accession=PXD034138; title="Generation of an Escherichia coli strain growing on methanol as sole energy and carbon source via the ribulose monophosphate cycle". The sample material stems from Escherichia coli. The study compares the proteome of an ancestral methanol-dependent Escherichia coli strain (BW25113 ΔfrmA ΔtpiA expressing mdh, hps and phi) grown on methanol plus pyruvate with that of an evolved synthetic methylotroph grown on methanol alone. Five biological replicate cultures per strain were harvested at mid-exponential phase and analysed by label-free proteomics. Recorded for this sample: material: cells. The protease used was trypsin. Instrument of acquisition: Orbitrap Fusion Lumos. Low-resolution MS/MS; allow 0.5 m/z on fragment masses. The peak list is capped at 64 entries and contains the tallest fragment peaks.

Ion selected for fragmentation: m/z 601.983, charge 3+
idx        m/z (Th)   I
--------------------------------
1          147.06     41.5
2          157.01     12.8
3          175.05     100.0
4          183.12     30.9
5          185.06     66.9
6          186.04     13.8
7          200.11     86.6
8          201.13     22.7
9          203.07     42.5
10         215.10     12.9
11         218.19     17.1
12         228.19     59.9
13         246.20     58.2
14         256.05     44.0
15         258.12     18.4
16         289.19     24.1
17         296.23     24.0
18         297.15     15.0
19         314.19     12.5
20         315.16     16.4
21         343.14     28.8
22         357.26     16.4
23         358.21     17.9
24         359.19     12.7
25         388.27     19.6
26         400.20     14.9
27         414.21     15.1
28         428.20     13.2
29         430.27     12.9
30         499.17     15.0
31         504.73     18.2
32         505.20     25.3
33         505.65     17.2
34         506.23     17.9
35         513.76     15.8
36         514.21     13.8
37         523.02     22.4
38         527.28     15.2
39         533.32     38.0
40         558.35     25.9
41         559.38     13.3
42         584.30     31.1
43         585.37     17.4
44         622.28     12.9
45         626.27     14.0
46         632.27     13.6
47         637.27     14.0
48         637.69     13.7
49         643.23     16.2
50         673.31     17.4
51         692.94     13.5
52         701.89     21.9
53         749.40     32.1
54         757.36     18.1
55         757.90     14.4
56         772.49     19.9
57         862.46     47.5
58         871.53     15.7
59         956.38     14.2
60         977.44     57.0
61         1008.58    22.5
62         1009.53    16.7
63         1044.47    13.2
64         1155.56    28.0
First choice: DSAQEAGHHVVDKAIVK
Match confidence: 0.99
Next best: -
Chemical formula: C77H126N24O26
Calculated mass: 1802.9275 Da
Backbone bonds with an ion: 11 of 16
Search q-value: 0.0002
Source protein: Molybdenum cofactor biosynthesis protein B (moaB, P0AF00)
Location: 35-51
Taxon: Escherichia coli
Neutral mass: 1802.927 Da
Explained peaks: y1 (147.06) | a2 (175.05) | b2-H2O (185.06) | b2 (203.07) | y2-H2O (228.19) | y2 (246.20) | b3-H2O (256.05) | y4 (430.27) | y9(2+) (504.73) | y5 (558.35) | b6-H2O (584.30) | y12(2+) (637.27) | y6 (673.31) | y13(2+) (701.89) | y7 (772.49) | y8 (871.53) | y9 (1008.58) | y9 isotope (1009.53)